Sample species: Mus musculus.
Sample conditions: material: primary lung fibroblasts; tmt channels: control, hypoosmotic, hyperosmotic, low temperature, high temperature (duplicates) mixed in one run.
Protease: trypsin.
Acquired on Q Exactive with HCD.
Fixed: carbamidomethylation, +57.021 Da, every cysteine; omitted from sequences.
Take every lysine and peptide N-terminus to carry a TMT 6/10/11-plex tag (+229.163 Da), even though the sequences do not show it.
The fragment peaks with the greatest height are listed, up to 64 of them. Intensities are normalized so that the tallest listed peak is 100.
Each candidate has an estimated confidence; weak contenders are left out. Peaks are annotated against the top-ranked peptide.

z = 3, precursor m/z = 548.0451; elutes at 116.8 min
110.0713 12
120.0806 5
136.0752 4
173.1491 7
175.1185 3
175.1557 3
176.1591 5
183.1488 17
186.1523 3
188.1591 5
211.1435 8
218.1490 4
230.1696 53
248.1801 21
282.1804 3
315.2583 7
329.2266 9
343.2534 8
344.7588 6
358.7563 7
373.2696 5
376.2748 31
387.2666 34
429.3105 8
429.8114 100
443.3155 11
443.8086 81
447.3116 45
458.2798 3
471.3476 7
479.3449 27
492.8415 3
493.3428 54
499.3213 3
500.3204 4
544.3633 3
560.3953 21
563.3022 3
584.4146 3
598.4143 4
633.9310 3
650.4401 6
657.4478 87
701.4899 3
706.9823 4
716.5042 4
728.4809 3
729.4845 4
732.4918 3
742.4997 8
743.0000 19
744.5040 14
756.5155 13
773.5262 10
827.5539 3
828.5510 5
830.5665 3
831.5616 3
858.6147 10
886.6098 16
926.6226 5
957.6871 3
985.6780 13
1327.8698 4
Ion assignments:
y1: 376.2748
y5: 756.5155
y8(2+): 650.4401
b1: 343.2534
b4: 886.6098
b4(2+): 443.8086
b8(2+): 633.9310
y2-18: 471.3476
y7-17(2+): 598.4143
a1: 315.2583
a4: 858.6147
intact tag: 230.1696
Proposed sequence: LSKVAPVIK [leaning, 75%]
Observed mass: 1641.113 Da